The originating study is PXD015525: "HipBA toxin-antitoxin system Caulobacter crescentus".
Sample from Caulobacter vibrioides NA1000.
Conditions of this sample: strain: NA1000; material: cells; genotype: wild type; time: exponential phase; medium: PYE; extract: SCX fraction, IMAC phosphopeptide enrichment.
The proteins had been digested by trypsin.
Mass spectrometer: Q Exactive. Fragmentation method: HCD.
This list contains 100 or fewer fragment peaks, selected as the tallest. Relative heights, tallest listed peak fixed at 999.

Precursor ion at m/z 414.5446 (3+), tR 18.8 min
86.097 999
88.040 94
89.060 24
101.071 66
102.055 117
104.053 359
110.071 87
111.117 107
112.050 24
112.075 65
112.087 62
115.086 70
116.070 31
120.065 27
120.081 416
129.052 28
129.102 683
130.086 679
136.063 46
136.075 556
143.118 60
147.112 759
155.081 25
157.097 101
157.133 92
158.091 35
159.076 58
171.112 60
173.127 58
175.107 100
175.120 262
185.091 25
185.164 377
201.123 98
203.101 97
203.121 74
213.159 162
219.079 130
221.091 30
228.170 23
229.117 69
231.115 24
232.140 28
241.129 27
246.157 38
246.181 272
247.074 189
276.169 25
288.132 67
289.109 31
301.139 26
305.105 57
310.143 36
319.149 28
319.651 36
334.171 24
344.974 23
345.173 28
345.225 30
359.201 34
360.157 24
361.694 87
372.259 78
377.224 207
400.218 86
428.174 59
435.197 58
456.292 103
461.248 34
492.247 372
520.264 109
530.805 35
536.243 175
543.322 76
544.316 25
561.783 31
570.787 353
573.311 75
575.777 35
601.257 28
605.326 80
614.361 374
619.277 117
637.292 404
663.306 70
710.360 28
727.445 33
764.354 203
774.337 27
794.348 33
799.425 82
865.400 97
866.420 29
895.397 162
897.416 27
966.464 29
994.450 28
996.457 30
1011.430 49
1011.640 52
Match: TTRYDIDMVK
Certainty: high, 99%
Calculated monoisotopic mass: 1240.6122 Da
Error: -0.2 ppm
Backbone bonds with an ion: 8 of 9
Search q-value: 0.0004
Species: Caulobacter vibrioides
Observed mass: 1240.612 Da
Stretches of unproven order: Y4-D5
Ions assigned: 147.112 y1, 246.181 y2, 377.224 y3, 492.247 y4, 605.326 y5, 520.264 y8(2+), 570.787 y9(2+), 203.101 b2, 359.201 b3, 637.292 b5, 319.149 b5(2+), 865.400 b7, 129.102 y1-H2O, 130.086 y1-NH3, 228.170 y2-H2O, 561.783 y9-H2O(2+), 185.091 b2-H2O, 619.277 b5-H2O, 310.143 b5-H2O(2+), 175.107 a2, 201.123 internal-DI-CO, 203.121 internal-MV-CO, 219.079 internal-DM-CO, 229.117 internal-DI, 231.115 internal-MV, 247.074 internal-DM, 360.157 internal-IDM, 435.197 internal-RYD, 536.243 internal-TRYD, 86.097 L/I immonium, 88.040 D immonium, 104.053 M immonium, 112.087 R-NH3 immonium, 136.075 Y immonium
Probable co-eluting peptide: VLASPLAR/2 at m/z 413.76, with 175.120 y1, 213.159 b2, 246.157 y2, 456.292 y4, 543.322 y5, 614.361 y6, 727.445 y7